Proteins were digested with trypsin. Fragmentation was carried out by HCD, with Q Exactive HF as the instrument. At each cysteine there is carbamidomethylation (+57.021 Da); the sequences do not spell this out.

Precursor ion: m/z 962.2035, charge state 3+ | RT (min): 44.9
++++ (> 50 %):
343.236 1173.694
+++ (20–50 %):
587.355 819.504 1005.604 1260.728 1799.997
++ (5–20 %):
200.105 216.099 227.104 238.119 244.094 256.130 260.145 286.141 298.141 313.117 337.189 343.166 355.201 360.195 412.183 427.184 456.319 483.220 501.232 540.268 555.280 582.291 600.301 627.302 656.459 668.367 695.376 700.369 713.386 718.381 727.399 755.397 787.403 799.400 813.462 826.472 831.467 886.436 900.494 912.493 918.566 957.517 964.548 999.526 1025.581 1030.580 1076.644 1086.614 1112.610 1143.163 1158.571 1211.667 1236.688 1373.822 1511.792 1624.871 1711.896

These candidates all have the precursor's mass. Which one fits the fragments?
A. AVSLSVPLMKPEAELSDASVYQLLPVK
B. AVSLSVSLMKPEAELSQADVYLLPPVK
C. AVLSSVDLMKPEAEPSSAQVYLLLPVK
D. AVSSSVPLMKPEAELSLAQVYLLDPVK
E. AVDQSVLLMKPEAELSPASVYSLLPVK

Which one? E, AVDQSVLLMKPEAELSPASVYSLLPVK.

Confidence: secure
Fragment annotation: 216.099 int(QS), 227.104 int(PE), 238.119 int(SPA-H2O), 244.094 int(DQ), 256.130 int(SPA), 260.145 int(MK), 286.141 b3, 298.141 int(PEA), 337.189 int(KPE-H2O), 343.166 int(VDQ), 343.236 y3, 355.201 int(KPE), 427.184 int(PEAE), 456.319 y4, 483.220 b5-H2O, 501.232 b5, 540.268 int(PEAEL), 582.291 b6-H2O, 587.355 y11^2+, 600.301 b6, 627.302 int(PEAELS), 695.376 b7-H2O, 713.386 b7, 819.504 y7, 826.472 b8, 900.494 y17^2+, 918.566 y8, 957.517 b9, 964.548 y18^2+, 1005.604 y9, 1076.644 y10, 1086.614 y20^2+, 1143.163 y21^2+, 1173.694 y11, 1260.728 y12, 1373.822 y13, 1511.792 b14, 1624.871 b15, 1711.896 b16, 1799.997 y17